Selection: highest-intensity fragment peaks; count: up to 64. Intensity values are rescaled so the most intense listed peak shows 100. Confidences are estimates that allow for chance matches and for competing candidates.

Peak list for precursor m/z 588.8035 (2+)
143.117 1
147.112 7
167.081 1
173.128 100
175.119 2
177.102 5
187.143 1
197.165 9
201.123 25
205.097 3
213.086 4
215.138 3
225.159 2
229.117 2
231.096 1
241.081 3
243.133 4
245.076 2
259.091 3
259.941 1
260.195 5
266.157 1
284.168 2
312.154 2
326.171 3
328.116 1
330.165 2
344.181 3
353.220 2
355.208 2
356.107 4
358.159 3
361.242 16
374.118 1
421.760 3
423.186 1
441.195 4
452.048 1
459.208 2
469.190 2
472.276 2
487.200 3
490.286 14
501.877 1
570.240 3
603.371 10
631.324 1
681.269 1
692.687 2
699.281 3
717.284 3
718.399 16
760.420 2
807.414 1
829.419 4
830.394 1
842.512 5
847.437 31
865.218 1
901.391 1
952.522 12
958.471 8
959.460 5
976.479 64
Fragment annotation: 147.112 y1 +K | 260.195 y2 +L | 361.242 y3 +T | 490.286 y4 +E | 603.371 y5 +L | 718.399 y6 +D | 847.437 y7 +E | 976.479 y8 +E | 201.123 b2 +SL | 330.165 b3 +E | 459.208 b4 +E | 472.276 y4-H2O | 829.419 y7-H2O | 958.471 y8-H2O | 959.460 y8-NH3 | 312.154 b3-H2O | 441.195 b4-H2O | 173.128 a2 | 187.143 int TL-CO | 213.086 int ET-H2O | 215.138 int TL | 229.117 int DL | 231.096 int ET | 241.081 int EE-H2O | 243.133 int LE | 245.076 int ED | 259.091 int EE | 326.171 int LET-H2O | 344.181 int LET | 356.107 int EED-H2O | 358.159 int EDL | 374.118 int EED | 487.200 int LEED
Peptide matches: {"SLEEDLETLK": "99%"}
Chemical formula: C50H85N11O21
Calculated mass: 1175.5921 Da
Mass error: +0.3 ppm
Bonds covered: 8 of 9
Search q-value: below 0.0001
From protein: Nestin (NES, P48681)
Taxon: Homo sapiens
Residues whose order the peaks leave open: S1-L2

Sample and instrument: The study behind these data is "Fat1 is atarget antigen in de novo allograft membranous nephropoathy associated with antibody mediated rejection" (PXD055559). The analysed material came from Homo sapiens. Recorded for this sample: material: kidney allograft glomeruli (laser-microdissected, FFPE). Proteins were proteolysed with trypsin. The peptides were measured on Q Exactive.